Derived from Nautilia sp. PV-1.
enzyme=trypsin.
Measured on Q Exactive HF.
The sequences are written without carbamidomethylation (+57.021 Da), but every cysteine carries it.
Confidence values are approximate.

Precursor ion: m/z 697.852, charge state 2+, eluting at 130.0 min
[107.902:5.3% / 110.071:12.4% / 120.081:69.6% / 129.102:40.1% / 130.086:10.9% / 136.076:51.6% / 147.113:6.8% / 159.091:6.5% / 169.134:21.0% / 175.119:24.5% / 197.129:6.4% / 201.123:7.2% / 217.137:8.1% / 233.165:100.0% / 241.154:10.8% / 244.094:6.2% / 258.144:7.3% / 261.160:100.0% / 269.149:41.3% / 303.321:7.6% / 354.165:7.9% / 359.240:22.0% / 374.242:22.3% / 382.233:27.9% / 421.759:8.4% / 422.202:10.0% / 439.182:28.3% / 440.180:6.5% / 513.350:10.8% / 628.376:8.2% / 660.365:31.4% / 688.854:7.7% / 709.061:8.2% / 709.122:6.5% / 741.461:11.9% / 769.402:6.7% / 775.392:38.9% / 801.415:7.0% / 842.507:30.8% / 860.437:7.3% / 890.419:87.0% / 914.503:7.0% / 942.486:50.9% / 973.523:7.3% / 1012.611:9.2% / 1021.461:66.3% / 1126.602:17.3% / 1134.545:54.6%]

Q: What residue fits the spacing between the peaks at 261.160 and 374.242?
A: The gap is 113.082, which matches leucine or isoleucine (L/I), residue mass 113.084.

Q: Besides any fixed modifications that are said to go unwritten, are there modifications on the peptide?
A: Yes, deamidation on N5.

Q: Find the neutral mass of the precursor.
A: Result 1393.689 Da; calc: (m/z − 1.00728) × 2.

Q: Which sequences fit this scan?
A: IFLMN[Deamidated]DSVDLAR
How sure: 0.99
Close rivals: nothing close

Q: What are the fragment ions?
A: a2 233.165, b2 261.160, y8 890.419, immonium F 120.081, y9 1021.461, y10 1134.545, y7 775.392, y6 660.365, y1 175.119, b3 374.242, y3 359.240, precursor-H2O²⁺ 688.854

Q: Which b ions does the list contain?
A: b2 and b3.